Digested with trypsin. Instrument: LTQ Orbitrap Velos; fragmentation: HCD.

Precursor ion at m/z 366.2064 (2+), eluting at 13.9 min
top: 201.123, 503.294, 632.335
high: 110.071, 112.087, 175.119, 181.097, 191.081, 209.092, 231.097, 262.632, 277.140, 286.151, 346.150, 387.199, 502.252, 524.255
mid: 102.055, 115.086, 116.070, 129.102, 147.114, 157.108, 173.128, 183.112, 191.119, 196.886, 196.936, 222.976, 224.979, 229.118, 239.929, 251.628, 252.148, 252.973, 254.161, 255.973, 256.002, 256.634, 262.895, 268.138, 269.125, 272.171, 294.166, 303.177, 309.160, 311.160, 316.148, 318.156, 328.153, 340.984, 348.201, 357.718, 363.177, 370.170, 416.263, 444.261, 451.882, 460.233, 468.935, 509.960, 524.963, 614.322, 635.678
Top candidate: DLSLAGR (tentative); alternatively DISLAGR (tentative)
The I/L forms fit the peaks equally well.
Precursor neutral mass: 730.398 Da
Peak annotations (first sequence): {"175.119": "y1", "303.177": "y3", "416.263": "y4", "503.294": "y5", "252.148": "y5^2", "229.118": "b2", "316.148": "b3", "157.108": "y1-H2O", "286.151": "y3-NH3", "201.123": "a2", "112.087": "imm R-NH3"}